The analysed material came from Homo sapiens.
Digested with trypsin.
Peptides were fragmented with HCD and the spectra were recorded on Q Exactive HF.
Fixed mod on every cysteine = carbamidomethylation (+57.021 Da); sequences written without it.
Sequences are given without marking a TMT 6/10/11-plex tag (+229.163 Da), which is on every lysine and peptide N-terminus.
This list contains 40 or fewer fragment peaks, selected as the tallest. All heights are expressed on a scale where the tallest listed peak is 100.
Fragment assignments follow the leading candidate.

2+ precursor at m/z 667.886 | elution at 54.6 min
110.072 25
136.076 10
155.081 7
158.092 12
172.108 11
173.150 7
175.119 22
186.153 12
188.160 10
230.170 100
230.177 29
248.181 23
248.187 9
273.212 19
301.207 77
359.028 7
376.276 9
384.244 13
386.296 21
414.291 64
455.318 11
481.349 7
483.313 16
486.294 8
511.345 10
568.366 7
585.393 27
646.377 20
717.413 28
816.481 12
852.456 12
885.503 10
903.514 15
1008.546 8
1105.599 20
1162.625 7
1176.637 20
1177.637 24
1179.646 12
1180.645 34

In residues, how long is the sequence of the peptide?
Its length is 11 residues.

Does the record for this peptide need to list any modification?
The answer is no.

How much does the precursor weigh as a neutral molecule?
In daltons, 1333.757, from (m/z − 1.00728) × 2.

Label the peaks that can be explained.
230.170: tag ion
717.413: b5
175.119: y1
646.377: b4
483.313: b3
903.514: b7
384.244: b2
158.092: y1-17
852.456: y8
816.481: b6
455.318: a3
885.503: b7-18
136.076: imm. Y
1008.546: y10

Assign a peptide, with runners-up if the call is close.
PGVYAVSVTGR (firm, 99%)